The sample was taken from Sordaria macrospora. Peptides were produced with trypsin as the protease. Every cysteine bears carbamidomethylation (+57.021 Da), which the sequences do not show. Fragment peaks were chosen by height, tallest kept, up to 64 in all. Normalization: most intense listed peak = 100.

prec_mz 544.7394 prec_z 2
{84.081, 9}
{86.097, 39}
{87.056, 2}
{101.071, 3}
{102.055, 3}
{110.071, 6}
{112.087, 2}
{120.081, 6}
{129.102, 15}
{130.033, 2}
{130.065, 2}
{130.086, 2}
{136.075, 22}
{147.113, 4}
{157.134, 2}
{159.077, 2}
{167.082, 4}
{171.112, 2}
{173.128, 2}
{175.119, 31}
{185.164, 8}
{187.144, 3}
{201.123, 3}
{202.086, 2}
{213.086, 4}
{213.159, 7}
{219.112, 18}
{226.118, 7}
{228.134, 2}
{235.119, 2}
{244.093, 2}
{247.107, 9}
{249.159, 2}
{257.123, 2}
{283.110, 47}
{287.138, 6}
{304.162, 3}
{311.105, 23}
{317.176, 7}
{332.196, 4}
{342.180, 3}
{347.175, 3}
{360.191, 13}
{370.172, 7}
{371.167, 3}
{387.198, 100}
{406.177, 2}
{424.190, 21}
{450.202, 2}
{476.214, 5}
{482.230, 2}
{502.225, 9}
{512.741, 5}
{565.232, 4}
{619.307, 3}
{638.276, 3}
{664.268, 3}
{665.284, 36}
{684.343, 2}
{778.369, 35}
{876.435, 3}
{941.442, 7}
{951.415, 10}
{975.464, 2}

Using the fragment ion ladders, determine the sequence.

With a charge of 2+, the precursor at m/z 544.7394 amounts to 1087.464 Da as a neutral molecule.

Series: y; read from: C-terminus; start: water plus a proton (19.018):
y1 175.119: +156.101 = R
y3 387.198: +212.079 = a gap consistent with D + P
y4 502.225: +115.027 = D
y5 665.284: +163.059 = Y
y6 778.369: +113.085 = L/I
y7 941.442: +163.073 = Y
Gap between the last y ion and the whole peptide (MH+): 147.03 = M(+15.99)

b series, read from the N-terminus, beginning at a proton (1.007):
b2 311.105: +310.098 = a gap consistent with M(+15.99) + Y
b3 424.190: +113.085 = L/I

The steps fix M(+15.99)YLYD{212.079}R, where a mass stands for residues that they leave open. L is written for L/I.

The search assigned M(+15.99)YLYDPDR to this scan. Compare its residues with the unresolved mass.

212.079: PD, 212.080 by calculation
The whole peptide comes to 1087.464 Da, against 1087.464 measured.

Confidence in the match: 99%
Interpreted peaks:
ion	m/z
imm(L/I)	86.097
imm(R-NH3)	112.087
imm(Y)	136.075
y1+	175.119
int DP	213.086
b2-CH4SO+	247.107
a2+	283.110
b2+	311.105
b3-CH4SO+	360.191
y3-NH3+	370.172
y3+	387.198
b3-H2O+	406.177
b3+	424.190
y4+	502.225
precursor-CH4SO++	512.741
y5+	665.284
y6+	778.369
y7+	941.442